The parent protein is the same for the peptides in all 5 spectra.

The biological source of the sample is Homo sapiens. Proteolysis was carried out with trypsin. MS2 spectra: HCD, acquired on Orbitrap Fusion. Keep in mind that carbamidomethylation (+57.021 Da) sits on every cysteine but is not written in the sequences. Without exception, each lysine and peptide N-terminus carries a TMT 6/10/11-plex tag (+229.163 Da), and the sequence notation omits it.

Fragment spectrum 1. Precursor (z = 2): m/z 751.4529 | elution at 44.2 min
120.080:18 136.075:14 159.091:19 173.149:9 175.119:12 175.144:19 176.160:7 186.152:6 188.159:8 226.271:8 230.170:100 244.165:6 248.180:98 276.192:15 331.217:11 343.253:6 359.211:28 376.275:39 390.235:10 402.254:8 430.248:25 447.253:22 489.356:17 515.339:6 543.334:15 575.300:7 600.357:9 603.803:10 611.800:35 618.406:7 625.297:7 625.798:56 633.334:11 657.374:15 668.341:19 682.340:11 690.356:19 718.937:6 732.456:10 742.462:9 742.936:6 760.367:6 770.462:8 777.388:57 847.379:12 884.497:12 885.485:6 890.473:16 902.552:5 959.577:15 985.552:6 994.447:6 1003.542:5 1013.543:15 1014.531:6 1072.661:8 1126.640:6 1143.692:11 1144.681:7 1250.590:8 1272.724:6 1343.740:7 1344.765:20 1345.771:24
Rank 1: EALGGINELK, firm
Fragment matches: 376.275 [y(1)] | 489.356 [y(2)] | 618.406 [y(3)] | 732.456 [y(4)] | 902.552 [y(6)] | 959.577 [y(7)] | 1072.661 [y(8)] | 1143.692 [y(9)] | 359.211 [b(1)] | 430.248 [b(2)] | 543.334 [b(3)] | 600.357 [b(4)] | 657.374 [b(5)] | 770.462 [b(6)] | 884.497 [b(7)] | 1013.543 [b(8)] | 1126.640 [b(9)] | 331.217 [a(1)] | 402.254 [a(2)] | 515.339 [a(3)] | 985.552 [a(8)] | 742.462 [p-H2O++] | 742.936 [p-NH3++] | 230.170 [intact tag]

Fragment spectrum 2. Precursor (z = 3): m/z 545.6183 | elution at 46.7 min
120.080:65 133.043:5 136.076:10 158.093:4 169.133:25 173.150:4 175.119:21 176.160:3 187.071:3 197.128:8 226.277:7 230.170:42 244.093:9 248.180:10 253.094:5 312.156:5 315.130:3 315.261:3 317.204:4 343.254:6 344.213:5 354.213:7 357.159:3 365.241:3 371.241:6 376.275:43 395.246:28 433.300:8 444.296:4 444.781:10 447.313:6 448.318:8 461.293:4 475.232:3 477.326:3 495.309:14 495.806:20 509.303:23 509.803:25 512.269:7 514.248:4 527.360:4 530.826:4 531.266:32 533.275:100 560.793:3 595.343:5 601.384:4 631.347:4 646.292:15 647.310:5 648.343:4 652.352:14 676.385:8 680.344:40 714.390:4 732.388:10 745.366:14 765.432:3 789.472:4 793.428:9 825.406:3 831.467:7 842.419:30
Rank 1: STDFLPVDCPVR, firm
Fragment matches: 175.119 [y(1)] | 371.241 [y(3)] | 531.266 [y(4)] | 646.292 [y(5)] | 745.366 [y(6)] | 842.419 [y(7)] | 317.204 [b(1)] | 533.275 [b(3)] | 680.344 [b(4)] | 793.428 [b(5)] | 158.093 [y(1)-NH3] | 354.213 [y(3)-NH3] | 514.248 [y(4)-NH3] | 652.352 [a(4)] | 765.432 [a(5)] | 169.133 [internal PV-CO] | 197.128 [internal PV] | 312.156 [internal PVD] | 357.159 [internal CPV] | 120.080 [F immonium] | 133.043 [C(cam) immonium] | 230.170 [intact tag]

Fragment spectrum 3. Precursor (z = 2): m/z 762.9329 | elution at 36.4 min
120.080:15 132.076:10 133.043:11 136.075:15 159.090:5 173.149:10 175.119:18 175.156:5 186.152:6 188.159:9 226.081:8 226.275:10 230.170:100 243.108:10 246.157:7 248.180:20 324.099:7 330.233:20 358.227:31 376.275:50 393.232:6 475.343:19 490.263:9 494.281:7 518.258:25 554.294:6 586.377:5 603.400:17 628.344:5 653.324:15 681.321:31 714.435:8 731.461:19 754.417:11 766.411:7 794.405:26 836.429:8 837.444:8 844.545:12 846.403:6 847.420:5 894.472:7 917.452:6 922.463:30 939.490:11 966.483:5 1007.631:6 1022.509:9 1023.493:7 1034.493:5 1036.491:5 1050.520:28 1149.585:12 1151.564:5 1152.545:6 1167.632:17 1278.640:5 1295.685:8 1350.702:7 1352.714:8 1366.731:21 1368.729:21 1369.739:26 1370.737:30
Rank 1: QCYLQQVK, firm
Fragment matches: 376.275 [y(1)] | 475.343 [y(2)] | 603.400 [y(3)] | 731.461 [y(4)] | 844.545 [y(5)] | 1167.632 [y(7)] | 358.227 [b(1)] | 518.258 [b(2)] | 681.321 [b(3)] | 794.405 [b(4)] | 922.463 [b(5)] | 1050.520 [b(6)] | 1149.585 [b(7)] | 586.377 [y(3)-NH3] | 714.435 [y(4)-NH3] | 330.233 [a(1)] | 490.263 [a(2)] | 653.324 [a(3)] | 766.411 [a(4)] | 894.472 [a(5)] | 754.417 [p-NH3++] | 324.099 [internal CY] | 133.043 [C(cam) immonium] | 136.075 [Y immonium] | 230.170 [intact tag]

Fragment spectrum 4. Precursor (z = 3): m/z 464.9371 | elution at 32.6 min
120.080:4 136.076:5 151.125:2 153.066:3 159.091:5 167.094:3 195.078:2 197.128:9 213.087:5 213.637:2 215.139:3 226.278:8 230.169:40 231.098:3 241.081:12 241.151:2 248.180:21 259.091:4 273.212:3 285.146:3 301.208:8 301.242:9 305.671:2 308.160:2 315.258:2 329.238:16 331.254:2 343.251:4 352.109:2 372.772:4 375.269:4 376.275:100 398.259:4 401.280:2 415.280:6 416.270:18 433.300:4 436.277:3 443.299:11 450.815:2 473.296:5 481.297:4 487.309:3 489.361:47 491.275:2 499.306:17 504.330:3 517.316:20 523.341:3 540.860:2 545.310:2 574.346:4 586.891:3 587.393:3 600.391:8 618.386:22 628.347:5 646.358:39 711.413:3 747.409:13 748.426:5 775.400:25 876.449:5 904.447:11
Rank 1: VSTEEELK, firm
Fragment matches: 376.275 [y(1)] | 489.361 [y(2)] | 329.238 [b(1)] | 416.270 [b(2)] | 517.316 [b(3)] | 646.358 [b(4)] | 775.400 [b(5)] | 904.447 [b(6)] | 600.391 [y(3)-H2O] | 398.259 [b(2)-H2O] | 499.306 [b(3)-H2O] | 628.347 [b(4)-H2O] | 301.242 [a(1)] | 747.409 [a(5)] | 876.449 [a(6)] | 213.087 [internal TE-H2O] | 231.098 [internal TE] | 241.081 [internal EE-H2O] | 259.091 [internal EE] | 230.169 [intact tag]

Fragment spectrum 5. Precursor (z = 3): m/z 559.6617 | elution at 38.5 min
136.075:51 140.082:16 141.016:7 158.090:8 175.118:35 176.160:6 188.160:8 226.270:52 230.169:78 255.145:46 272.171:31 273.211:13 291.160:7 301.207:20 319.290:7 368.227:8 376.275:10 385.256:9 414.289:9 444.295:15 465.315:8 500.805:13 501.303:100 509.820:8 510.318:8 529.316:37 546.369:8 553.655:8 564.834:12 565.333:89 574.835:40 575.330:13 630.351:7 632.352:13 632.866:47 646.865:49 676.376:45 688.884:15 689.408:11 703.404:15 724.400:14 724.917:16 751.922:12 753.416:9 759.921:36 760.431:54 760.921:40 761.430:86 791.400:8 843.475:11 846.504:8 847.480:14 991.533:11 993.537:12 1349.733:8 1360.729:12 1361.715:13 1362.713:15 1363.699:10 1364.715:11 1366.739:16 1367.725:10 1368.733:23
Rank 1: ALDKDQYLPR, firm
Fragment matches: 175.118 [y(1)] | 272.171 [y(2)] | 385.256 [y(3)] | 676.376 [y(5)] | 791.400 [y(6)] | 574.835 [y(7)++] | 632.352 [y(8)++] | 688.884 [y(9)++] | 301.207 [b(1)] | 414.289 [b(2)] | 529.316 [b(3)] | 501.303 [b(5)++] | 565.333 [b(6)++] | 646.865 [b(7)++] | 703.404 [b(8)++] | 751.922 [b(9)++] | 158.090 [y(1)-NH3] | 255.145 [y(2)-NH3] | 368.227 [y(3)-NH3] | 273.211 [a(1)] | 553.655 [p-H2O+++] | 136.075 [Y immonium] | 230.169 [intact tag]

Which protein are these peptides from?
E3 ubiquitin-protein ligase RNF213 (RNF213, Q63HN8).